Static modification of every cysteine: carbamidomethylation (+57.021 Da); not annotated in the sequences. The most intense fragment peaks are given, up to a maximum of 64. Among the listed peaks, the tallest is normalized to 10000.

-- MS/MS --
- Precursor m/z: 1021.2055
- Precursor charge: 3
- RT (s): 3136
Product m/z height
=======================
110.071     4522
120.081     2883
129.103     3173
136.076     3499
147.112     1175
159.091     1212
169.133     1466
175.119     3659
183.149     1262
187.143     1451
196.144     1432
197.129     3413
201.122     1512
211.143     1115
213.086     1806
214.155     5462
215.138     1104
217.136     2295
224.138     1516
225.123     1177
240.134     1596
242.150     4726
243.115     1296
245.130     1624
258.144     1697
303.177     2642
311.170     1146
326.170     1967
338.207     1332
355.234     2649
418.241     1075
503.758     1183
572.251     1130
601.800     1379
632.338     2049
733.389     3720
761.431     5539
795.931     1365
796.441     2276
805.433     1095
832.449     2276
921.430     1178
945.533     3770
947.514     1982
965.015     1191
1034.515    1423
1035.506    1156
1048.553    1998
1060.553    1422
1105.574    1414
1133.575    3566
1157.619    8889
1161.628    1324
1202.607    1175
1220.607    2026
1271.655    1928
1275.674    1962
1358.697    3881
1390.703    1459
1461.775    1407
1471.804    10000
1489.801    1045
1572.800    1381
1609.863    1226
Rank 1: MLENYRNLVSLGVTISNPDLVTSLEQR
ID confidence: confident, 99%
Modified residues: none | Order not shown by the fragments: M1-L2, E3-N7, L11-G12, S23-E25
Ions assigned: {"y13": 1471.804, "y10": 1157.619, "y12": 1358.697, "y8": 945.533, "y6": 733.389, "y1": 175.119, "b9": 1133.575, "immonium Y": 136.076, "internal TI-H2O": 197.129, "y2": 303.177, "a2": 217.136, "y7": 832.449, "y5": 632.338, "b10": 1220.607, "internal PDL": 326.170, "y11": 1271.655, "internal PD": 213.086, "internal SLG": 258.144, "b2": 245.130, "internal SLG-H2O": 240.134, "internal SL": 201.122, "b12": 1390.703, "internal TI-CO": 187.143, "b8": 1034.515, "y9": 1060.553, "a9": 1105.574, "y14": 1572.800, "b10-H2O²⁺": 601.800, "b14²⁺": 795.931, "y18²⁺": 965.015, "b7": 921.430, "b10-H2O": 1202.607, "internal TI": 215.138, "b13": 1489.801}

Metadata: The sample: run type: standard. Fragmentation by HCD. The sample consists of synthetic peptides.